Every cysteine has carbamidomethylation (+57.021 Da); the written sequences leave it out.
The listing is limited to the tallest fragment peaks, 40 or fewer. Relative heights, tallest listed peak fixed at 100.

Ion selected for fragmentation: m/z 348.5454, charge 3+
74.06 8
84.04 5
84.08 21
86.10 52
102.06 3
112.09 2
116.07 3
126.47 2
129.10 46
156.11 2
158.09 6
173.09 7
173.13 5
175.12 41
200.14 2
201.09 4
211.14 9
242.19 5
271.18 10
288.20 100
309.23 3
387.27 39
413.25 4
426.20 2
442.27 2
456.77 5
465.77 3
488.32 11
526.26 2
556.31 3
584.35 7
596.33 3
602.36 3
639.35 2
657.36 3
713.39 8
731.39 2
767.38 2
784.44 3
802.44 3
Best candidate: LKAENTVLR (confidence 99%)
Calculated mass: 1042.6135 Da
Precursor error: +0.8 ppm
Share of listed intensity explained: 81%
Protein: Uncharacterized protein (SMACR_02309, A0A8S8ZVT0)
Taxon: Sordaria macrospora
Peaks accounted for: 74.06 (imm(T)), 84.04 (imm(E-H2O)), 84.08 (imm(K-NH3)), 86.10 (imm(L/I)), 102.06 (imm(E)), 112.09 (imm(R-NH3)), 158.09 (y1-NH3), 173.09 (int(AE-CO)), 175.12 (y1), 200.14 (int(KA)), 201.09 (int(AE)), 242.19 (b2), 271.18 (y2-NH3), 288.20 (y2), 387.27 (y3), 442.27 (b4), 456.77 (y8-H2O++), 465.77 (y8++), 488.32 (y4), 556.31 (b5), 584.35 (y5-H2O), 602.36 (y5), 639.35 (b6-H2O), 657.36 (b6), 713.39 (y6-H2O), 784.44 (y7-H2O), 802.44 (y7)

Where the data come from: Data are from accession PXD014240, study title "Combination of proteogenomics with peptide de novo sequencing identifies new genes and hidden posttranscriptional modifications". Species of origin: Sordaria macrospora. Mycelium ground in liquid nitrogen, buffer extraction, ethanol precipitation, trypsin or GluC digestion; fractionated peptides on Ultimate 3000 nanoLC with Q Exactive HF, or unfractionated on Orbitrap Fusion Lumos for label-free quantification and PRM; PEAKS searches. Experimental condition: strain: R19027 (wild type); genotype: wild type; genome: PRJNA391581; material: mycelium; time: 7 days; medium: BMM liquid medium; method: trypsin digestion, pH 8. The protein sample was treated with trypsin for digestion.